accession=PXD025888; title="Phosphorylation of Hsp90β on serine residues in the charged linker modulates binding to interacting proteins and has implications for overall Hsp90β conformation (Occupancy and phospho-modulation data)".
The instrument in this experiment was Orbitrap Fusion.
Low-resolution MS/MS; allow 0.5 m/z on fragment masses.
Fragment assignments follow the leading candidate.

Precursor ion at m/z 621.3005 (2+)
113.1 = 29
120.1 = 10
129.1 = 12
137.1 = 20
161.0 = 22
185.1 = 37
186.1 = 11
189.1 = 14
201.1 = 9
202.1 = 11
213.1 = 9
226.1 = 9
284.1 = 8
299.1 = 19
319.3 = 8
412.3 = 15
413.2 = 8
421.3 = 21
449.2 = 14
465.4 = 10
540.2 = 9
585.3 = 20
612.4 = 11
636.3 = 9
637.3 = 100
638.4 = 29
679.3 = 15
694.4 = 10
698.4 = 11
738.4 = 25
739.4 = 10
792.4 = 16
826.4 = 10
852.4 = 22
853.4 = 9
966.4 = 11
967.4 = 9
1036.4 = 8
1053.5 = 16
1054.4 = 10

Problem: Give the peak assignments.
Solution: a(2) at 161.0, y(1) at 185.1, b(2) at 189.1, y(2) at 299.1, y(5)++ at 319.3, y(3) at 412.3, y(4) at 540.2, p-H2O++ at 612.4, y(5) at 637.3, y(5) isotope at 638.4, y(6) at 738.4, y(6) isotope at 739.4, y(7) at 852.4, y(7) isotope at 853.4, y(8) at 966.4, y(9) at 1053.5, y(9) isotope at 1054.4

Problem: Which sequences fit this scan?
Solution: GMSNNTPQLNR(+10.01)
Conf.: 99%